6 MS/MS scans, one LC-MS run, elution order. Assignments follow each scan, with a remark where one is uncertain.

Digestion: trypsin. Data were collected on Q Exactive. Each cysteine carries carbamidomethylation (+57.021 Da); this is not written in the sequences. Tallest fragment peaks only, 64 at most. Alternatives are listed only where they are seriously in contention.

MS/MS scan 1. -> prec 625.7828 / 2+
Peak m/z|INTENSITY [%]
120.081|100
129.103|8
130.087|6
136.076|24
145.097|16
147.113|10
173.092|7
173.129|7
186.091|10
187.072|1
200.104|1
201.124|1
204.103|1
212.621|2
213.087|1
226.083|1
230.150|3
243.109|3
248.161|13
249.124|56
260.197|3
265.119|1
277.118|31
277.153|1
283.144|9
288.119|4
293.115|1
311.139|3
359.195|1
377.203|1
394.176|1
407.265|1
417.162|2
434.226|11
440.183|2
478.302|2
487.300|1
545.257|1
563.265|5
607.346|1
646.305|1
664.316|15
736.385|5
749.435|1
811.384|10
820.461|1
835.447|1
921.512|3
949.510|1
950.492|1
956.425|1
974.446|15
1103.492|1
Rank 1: not identified

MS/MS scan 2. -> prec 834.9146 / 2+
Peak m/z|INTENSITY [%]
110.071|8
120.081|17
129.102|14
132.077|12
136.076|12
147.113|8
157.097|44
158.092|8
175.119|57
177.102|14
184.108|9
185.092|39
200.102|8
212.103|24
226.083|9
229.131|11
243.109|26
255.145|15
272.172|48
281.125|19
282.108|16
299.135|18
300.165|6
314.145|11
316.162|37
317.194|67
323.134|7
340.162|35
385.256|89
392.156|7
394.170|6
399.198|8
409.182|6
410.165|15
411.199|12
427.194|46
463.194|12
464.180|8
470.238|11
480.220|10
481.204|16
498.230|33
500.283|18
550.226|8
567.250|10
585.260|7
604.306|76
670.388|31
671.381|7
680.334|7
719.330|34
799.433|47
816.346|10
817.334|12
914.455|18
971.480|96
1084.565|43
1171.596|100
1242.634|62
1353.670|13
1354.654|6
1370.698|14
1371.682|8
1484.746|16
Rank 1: none found

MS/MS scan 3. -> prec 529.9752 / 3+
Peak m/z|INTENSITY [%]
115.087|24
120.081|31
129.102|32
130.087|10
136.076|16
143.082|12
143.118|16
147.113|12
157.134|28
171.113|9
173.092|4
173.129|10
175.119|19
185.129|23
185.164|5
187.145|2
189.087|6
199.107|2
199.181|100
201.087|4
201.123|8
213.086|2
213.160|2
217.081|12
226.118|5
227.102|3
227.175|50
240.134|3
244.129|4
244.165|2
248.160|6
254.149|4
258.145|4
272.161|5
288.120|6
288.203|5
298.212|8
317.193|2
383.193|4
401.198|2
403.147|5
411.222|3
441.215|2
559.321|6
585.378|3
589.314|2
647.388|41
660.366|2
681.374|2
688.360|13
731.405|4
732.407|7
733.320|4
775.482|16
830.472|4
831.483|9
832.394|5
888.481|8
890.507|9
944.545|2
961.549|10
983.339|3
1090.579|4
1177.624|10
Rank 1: no peptide assigned

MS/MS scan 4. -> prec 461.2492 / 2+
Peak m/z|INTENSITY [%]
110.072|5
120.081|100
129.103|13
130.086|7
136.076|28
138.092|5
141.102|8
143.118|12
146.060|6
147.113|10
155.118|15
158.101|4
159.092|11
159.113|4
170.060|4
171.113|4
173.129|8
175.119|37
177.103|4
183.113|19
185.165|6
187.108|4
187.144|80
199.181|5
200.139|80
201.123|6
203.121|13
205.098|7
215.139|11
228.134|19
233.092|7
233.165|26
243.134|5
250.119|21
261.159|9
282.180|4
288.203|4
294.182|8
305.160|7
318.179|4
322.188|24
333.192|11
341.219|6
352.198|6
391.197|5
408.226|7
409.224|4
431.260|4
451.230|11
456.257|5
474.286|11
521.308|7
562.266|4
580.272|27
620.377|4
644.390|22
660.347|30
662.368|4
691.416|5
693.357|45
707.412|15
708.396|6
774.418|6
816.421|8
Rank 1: NLLEEFR as its M+1 isotope [confident, 98%]
PTMs: none
Calculated monoisotopic mass: 919.4763 Da
Order not shown by the fragments: N1-L2
Matched peaks: 175.12 [y1 +R]; 322.19 [y2 +F]; 451.23 [y3 +E]; 580.27 [y4 +E]; 693.36 [y5 +L]; 228.13 [b2 +NL]; 341.22 [b3 +L]; 305.16 [y2-NH3]; 562.27 [y4-H2O]; 200.14 [a2]; 120.08 [immonium F]

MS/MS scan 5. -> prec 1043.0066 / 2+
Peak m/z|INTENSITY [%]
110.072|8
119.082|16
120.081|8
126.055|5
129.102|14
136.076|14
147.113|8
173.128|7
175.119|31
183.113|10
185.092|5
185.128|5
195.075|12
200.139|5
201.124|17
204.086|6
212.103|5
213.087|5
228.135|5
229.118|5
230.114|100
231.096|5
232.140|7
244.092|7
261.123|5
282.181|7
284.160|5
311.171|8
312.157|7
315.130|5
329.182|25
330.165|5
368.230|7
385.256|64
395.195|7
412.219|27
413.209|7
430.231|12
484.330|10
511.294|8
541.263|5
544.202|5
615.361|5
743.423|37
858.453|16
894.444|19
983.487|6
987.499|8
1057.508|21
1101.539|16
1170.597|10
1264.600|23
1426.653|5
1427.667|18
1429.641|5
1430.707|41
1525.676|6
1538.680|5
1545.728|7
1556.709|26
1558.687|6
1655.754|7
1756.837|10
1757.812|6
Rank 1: TQVTVEYFNEN[Deamidated]GAM[Oxidation]VPIR [leaning, 75%]; TQVTVEYFN[Deamidated]ENGAM[Oxidation]VPIR [doubtful, 20%]
Too few site-determining ions to place the modification firmly.
Matched peaks for the first candidate: 175.12 [y1 +R]; 385.26 [y3 +PI]; 484.33 [y4 +V]; 1264.60 [y11]; 1427.67 [y12 +Y]; 1556.71 [y13 +E]; 1756.84 [y15 +TV]; 230.11 [b2 +TQ]; 329.18 [b3 +V]; 430.23 [b4 +T]; 368.23 [y3-NH3]; 212.10 [b2-H2O]; 213.09 [b2-NH3]; 311.17 [b3-H2O]; 312.16 [b3-NH3]; 412.22 [b4-H2O]; 511.29 [b5-H2O]; 173.13 [int. VT-CO]; 183.11 [int. VT-H2O]; 200.14 [int. QV-CO]; 201.12 [int. VT]; 228.14 [int. QV]; 229.12 [int. VE]; 244.09 [int. NE]; 330.17 [int. TVE]; 120.08 [immonium F]; 136.08 [immonium Y]

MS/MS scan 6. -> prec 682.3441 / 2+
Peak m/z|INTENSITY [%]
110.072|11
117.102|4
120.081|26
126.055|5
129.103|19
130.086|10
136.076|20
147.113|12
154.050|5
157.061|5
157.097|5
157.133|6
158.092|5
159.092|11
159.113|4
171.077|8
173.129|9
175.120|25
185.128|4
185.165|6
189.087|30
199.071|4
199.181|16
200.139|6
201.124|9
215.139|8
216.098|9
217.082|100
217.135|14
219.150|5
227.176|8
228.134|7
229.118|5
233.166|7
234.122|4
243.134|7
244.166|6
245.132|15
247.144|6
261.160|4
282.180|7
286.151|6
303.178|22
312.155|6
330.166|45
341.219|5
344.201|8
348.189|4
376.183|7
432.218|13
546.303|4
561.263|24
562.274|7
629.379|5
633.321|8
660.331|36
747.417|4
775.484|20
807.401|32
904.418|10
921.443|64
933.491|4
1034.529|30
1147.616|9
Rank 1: no confident match